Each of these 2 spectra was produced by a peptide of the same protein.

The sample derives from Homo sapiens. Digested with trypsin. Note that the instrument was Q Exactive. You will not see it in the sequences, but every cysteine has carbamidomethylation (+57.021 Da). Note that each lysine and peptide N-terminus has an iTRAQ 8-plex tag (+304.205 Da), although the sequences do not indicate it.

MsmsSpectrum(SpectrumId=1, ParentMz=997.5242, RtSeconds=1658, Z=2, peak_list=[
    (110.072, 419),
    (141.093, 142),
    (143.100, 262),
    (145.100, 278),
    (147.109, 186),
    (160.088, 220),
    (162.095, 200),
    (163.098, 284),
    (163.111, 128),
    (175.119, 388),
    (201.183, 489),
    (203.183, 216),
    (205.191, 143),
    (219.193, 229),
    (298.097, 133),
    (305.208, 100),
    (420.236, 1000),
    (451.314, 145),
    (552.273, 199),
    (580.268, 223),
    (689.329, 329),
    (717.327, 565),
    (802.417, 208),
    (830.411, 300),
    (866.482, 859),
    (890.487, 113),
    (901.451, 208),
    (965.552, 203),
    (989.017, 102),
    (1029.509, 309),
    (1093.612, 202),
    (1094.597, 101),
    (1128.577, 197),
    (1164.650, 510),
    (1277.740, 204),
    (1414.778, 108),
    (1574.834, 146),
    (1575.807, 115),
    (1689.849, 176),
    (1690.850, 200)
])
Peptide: DCHLAQVPSHTVVAR
ID confidence: 99%
Fragment assignments:
ion	m/z
Imm-H	110.072
y1	175.119
CH internal	298.097
b1	420.236
a2	552.273
b2	580.268
a3	689.329
b3	717.327
a4	802.417
b4	830.411
y8	866.482
b5	901.451
y9	965.552
prec-NH3++	989.017
b6	1029.509
y10	1093.612
b7	1128.577
y11	1164.650
y12	1277.740
y13	1414.778
y14	1574.834

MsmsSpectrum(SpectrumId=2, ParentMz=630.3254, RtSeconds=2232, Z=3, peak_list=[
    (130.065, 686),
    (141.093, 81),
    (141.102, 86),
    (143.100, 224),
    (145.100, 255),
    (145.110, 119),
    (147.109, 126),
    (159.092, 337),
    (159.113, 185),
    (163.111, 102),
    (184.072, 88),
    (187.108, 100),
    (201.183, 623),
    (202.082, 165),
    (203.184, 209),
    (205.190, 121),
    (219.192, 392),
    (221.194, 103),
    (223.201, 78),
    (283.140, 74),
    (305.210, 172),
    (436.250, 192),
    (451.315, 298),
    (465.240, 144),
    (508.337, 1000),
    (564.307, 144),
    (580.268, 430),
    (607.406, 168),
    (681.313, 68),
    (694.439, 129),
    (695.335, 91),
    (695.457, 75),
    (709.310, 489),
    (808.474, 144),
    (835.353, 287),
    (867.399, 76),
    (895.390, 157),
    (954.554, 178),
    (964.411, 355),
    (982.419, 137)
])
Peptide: CDEWSVNSVGK
ID confidence: 99%
Fragment assignments:
ion	m/z
Imm-W	159.092
SV-CO internal	159.113
NS-H2O internal	184.072
SV internal	187.108
NS internal	202.082
tag ion	305.210
y1	451.315
b1	465.240
y2	508.337
b2	580.268
y3	607.406
a3	681.313
y4	694.439
b3	709.310
y5	808.474
a4	867.399
b4	895.390
b5-H2O	964.411
b5	982.419

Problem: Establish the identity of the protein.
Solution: Serotransferrin (TF, P02787).

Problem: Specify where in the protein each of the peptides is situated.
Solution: DCHLAQVPSHTVVAR (259-273), CDEWSVNSVGK (374-384).

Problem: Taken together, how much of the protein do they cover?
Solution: The peptides cover 26 of the 698 residues, i.e. 4%.